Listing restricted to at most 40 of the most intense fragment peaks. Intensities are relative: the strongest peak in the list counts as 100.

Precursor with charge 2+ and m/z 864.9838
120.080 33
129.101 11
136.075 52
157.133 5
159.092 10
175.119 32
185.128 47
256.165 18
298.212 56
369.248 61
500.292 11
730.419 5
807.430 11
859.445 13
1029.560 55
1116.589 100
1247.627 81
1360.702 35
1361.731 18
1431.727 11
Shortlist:
  LALALMSGLEVDDLIR, probability 60%
  LALALMSGLEVDELVR, probability 30%
Different peptides fit this precursor.
Annotation for the leading candidate:
- y10+, 1116.589
- y11+, 1247.627
- b4+, 369.248
- b3+, 298.212
- y9+, 1029.560
- b2+, 185.128
- y12+, 1360.702
- y1+, 175.119
- internal ALA, 256.165
- y7+, 859.445
- y13+, 1431.727
- y6+, 730.419
- a2+, 157.133

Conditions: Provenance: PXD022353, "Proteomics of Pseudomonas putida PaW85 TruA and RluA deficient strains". Sampled organism(s): Pseudomonas putida KT2440. Conditions of this sample: strain: PaW85 (KT2440 isogenic); material: whole cells; genotype: rluA deletion; medium: M9 glucose + casamino acids; time: mid-log phase. The protease here was trypsin. The instrument in this experiment was LTQ Orbitrap XL.